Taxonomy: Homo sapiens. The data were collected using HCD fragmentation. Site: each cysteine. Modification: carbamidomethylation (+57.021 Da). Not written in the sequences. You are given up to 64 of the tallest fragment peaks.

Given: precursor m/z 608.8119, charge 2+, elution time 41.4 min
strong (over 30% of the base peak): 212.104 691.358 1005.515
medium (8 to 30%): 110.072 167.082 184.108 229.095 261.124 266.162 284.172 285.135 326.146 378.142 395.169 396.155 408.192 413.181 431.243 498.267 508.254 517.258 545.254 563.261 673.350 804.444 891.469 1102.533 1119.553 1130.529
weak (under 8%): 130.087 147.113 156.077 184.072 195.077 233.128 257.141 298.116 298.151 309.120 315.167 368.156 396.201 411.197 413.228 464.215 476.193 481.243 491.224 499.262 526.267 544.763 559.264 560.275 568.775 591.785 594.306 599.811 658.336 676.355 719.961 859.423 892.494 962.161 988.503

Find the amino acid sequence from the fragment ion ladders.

Precursor m/z 608.8119 at 2+ works out to 1215.609 Da neutral mass.

y series, reading in from the C-terminus, initial value water plus a proton (19.018):
y1 147.113: +128.095 = K
y2 284.172: +137.059 = H
y3 431.243: +147.071 = F
y4 594.306: +163.063 = Y
y5 691.358: +97.052 = P
y6 804.444: +113.086 = L/I
y7 891.469: +87.025 = S
y8 1005.515: +114.046 = N
y9 1119.553: +114.038 = N
Delta (MH+ - last y): 97.06 = P

Series: b; read from: N-terminus; start: a proton (1.007):
b2 212.104: +211.097 = a gap (could be N + P, in either order)
b3 326.146: +114.042 = N
b4 413.181: +87.035 = S
b5 526.267: +113.086 = L/I

Peptide matched to the spectrum: PNNSLPYFHK, computed mass 1215.604 Da. These steps cannot tell L from I.

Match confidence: confident
Assignments:
m/z 691.358: y5
m/z 212.104: b2
m/z 1005.515: y8
m/z 284.172: y2
m/z 1119.553: y9
m/z 110.072: immonium H
m/z 266.162: y2-H2O
m/z 326.146: b3
m/z 891.469: y7
m/z 431.243: y3
m/z 413.181: b4
m/z 804.444: y6
m/z 545.254: internal PYFH
m/z 285.135: internal FH
m/z 396.155: b4-NH3
m/z 395.169: b4-H2O
m/z 408.192: internal PYF
m/z 508.254: b5-H2O
m/z 1102.533: y9-NH3
m/z 229.095: internal NN
m/z 498.267: a5
m/z 261.124: internal PY
m/z 184.108: a2
m/z 988.503: y8-NH3
m/z 309.120: b3-NH3
m/z 594.306: y4
m/z 147.113: y1
m/z 257.141: internal FH-CO
m/z 130.087: y1-NH3
m/z 413.228: y3-H2O
m/z 526.267: b5
m/z 599.811: precursor-H2O^2
m/z 233.128: internal PY-CO
m/z 195.077: b2-NH3
m/z 298.151: a3
m/z 560.275: y9^2
m/z 315.167: internal NSL